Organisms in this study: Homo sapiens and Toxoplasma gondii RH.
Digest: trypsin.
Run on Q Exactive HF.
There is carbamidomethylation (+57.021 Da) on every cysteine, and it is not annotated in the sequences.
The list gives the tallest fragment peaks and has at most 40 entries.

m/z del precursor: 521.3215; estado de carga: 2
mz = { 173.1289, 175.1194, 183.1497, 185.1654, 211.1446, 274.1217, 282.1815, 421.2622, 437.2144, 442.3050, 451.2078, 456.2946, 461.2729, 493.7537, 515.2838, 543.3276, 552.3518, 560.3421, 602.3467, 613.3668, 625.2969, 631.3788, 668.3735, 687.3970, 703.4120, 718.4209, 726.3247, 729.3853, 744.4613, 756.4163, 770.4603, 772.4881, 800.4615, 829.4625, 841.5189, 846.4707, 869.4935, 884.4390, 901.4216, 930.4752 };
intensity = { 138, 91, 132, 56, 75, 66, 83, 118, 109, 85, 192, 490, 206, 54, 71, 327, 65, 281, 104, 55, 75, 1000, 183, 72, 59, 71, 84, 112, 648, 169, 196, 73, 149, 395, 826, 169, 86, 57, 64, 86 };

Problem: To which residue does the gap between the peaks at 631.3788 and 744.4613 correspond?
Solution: The step is 113.0825; leucine or isoleucine (L/I) has residue mass 113.0841 and matches it.

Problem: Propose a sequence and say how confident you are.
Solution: TVPLAVGGTVK
Confidence: 0.99

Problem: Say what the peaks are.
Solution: 461.2729 y_5; 560.3421 y_6; 631.3788 y_7; 744.4613 y_8; 841.5189 y_9; 421.2622 y_9 2+; 613.3668 y_7-H2O; 173.1289 a_2; 183.1497 PL-CO internal; 211.1446 PL internal; 282.1815 PLA internal

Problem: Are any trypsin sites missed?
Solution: Count: 0.

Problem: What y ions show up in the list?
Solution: y5, y6, y7, y8 and y9.